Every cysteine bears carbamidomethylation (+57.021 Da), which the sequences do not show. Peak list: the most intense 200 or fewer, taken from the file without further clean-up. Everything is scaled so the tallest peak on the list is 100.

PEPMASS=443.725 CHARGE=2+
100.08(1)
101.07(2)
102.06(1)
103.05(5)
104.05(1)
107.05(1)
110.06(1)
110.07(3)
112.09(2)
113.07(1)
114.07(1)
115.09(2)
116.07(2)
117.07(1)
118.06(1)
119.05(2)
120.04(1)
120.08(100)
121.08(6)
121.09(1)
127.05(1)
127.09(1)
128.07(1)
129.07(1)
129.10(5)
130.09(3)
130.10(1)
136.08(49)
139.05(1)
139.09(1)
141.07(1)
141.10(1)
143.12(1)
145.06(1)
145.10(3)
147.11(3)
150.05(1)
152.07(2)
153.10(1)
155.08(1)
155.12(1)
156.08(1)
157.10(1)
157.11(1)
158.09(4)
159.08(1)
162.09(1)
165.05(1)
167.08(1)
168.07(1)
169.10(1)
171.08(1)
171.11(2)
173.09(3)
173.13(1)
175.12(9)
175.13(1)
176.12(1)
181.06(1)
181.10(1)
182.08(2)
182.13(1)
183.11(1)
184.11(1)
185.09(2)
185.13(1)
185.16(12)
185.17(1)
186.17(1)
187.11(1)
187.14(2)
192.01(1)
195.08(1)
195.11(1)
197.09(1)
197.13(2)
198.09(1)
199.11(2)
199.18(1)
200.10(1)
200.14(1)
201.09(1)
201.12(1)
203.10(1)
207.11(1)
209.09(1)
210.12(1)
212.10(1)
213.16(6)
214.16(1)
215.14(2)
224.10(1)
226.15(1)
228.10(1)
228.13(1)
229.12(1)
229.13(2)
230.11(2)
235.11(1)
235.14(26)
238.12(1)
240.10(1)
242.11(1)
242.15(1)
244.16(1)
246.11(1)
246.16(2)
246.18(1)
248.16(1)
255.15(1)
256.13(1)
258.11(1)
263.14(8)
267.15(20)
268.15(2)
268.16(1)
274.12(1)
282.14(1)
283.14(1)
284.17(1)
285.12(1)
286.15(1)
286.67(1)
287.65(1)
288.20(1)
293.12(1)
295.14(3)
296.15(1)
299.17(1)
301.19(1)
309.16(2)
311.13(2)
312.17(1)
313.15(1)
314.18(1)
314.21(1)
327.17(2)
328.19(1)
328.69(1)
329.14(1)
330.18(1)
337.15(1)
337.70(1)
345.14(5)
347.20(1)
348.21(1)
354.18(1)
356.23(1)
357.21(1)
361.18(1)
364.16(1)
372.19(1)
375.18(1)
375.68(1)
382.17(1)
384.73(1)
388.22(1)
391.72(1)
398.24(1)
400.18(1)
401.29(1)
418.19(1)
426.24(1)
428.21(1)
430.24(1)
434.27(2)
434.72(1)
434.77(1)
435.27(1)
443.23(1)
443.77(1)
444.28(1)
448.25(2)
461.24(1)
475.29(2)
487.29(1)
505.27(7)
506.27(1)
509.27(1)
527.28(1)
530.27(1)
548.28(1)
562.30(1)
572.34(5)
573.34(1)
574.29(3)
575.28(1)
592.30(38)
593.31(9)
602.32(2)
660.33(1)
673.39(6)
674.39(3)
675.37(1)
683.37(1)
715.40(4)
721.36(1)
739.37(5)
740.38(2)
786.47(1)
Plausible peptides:
#1 FFSGTTAR (confidence 99%)
Elemental formula: C40H59N11O12 | Calculated monoisotopic mass: 885.4345 Da | Bonds covered: 7 of 7 | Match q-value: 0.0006 | Source protein: Bm2419 (Bm9475, A0A4E9EZ45) | Species: Brugia malayi | Neutral mass: 885.435 Da
Fragment annotation: immonium F 120.08, y6 592.30, a2 267.15, y6 isotope 593.31, y1 175.12, y5 505.27, immonium F isotope 121.08, y7 739.37, y1-NH3 158.09, b2 295.14, int TA-CO 145.10, y6-H2O 574.29, int TA 173.09, a2 isotope 268.15, y2-NH3 229.13, y7 isotope 740.38, y2 246.16, int TT-H2O 185.09, immonium R-NH3 112.09, y4 448.25, int SGT-H2O 228.10, int TA-H2O 155.08, int FS-CO 207.11, int GT-H2O 141.07, y7-H2O 721.36, int SG 145.06, y3 347.20, int FS 235.11, y6-NH3 575.28, y3-NH3 330.18, y5 isotope 506.27, b3 382.17, int GT 159.08, y6-H2O++ 287.65, b2 isotope 296.15, int SGT 246.11, prec-H2O++ 434.72, y1 isotope 176.12, y3 isotope 348.21, y7-H2O++ 361.18, int SG-CO 117.07, b3-H2O 364.16, y1-H2O 157.11, a3 354.18, int TT 203.10, y4-H2O 430.24, int SG-H2O 127.05

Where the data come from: Organism of origin: Brugia malayi. The sample: material: microfilariae; time: microfilariae; treatment: PNGase F deglycosylation in 18O water; extract: total tryptic peptides (no enrichment). Proteins were digested with trypsin. For these measurements the instrument was Q Exactive and fragmentation was done by HCD.